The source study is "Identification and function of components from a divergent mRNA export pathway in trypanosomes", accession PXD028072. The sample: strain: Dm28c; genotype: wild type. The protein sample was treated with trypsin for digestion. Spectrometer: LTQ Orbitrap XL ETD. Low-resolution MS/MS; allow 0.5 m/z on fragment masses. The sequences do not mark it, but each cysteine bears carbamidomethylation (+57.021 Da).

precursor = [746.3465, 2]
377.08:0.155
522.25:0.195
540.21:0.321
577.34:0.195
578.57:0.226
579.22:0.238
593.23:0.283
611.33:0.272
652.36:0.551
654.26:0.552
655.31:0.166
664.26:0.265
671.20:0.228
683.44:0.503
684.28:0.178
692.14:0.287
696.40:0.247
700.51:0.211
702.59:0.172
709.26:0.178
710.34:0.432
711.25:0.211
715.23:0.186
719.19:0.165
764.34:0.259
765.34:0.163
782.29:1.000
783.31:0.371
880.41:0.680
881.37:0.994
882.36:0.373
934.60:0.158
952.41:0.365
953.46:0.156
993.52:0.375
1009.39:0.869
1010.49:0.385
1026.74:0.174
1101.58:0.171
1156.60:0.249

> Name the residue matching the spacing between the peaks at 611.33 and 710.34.
gap=99.01; residue=valine (V); residue mass=99.07

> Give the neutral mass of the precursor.
By the relation M = (m/z − 1.00728) × 2, M is 1490.678 Da.

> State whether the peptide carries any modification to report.
No.

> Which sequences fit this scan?
TSFFGAVQNYSDR - 99%

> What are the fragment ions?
[(377.08, "y3"), (522.25, "b5-H2O or y4-H2O"), (540.21, "y4 or b5"), (579.22, "y10 2+"), (593.23, "b6-H2O"), (611.33, "b6"), (652.36, "y11 2+"), (654.26, "y5"), (655.31, "y5 isotope"), (710.34, "b7"), (711.25, "b7 isotope"), (764.34, "y6-H2O"), (765.34, "y6-H2O isotope"), (782.29, "y6"), (783.31, "y6 isotope"), (881.37, "y7"), (882.36, "y7 isotope"), (952.41, "y8"), (953.46, "y8 isotope"), (1009.39, "y9"), (1010.49, "y9 isotope"), (1156.60, "y10")]